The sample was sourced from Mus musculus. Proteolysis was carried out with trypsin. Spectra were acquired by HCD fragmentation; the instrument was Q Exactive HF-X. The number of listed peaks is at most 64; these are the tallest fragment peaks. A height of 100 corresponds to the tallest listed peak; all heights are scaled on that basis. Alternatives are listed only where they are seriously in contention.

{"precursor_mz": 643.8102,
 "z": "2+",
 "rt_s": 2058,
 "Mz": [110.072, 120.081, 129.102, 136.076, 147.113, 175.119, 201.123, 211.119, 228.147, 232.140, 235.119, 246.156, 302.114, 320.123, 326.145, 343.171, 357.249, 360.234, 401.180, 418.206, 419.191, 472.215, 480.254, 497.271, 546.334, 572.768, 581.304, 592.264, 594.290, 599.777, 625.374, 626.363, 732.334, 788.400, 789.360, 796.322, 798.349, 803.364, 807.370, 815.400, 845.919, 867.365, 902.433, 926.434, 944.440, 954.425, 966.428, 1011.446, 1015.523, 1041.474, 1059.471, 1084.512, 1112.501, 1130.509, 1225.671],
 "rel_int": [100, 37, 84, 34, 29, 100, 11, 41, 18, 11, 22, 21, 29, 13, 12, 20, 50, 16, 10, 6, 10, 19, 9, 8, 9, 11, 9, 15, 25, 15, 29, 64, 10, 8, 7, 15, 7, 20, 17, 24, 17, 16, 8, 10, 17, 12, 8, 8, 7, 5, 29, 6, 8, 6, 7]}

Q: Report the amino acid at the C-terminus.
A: R, arginine.

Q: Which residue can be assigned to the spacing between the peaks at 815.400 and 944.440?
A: Gap: 129.040 | Match: glutamate (E) | Residue mass: 129.043

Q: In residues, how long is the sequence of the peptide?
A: Peptide length = 11 residues.

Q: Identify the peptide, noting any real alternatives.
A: ARDEFSTFGTR [firm, 99%]

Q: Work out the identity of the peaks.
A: immonium F (120.081) | y1 (175.119) | b2-NH3 (211.119) | b2 (228.147) | b3-NH3 (326.145) | b3 (343.171) | b4 (472.215) | y4 (480.254) | y5 (581.304) | y10-NH3(2+) (599.777) | b7-H2O (789.360) | b7 (807.370) | y7 (815.400) | y8-H2O (926.434) | y8 (944.440) | b8 (954.425) | b9 (1011.446) | y9-H2O (1041.474) | y9 (1059.471) | b10 (1112.501)

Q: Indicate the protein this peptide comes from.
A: Calcium homeostasis endoplasmic reticulum protein (Cherp, Q8CGZ0), residues 920 to 930.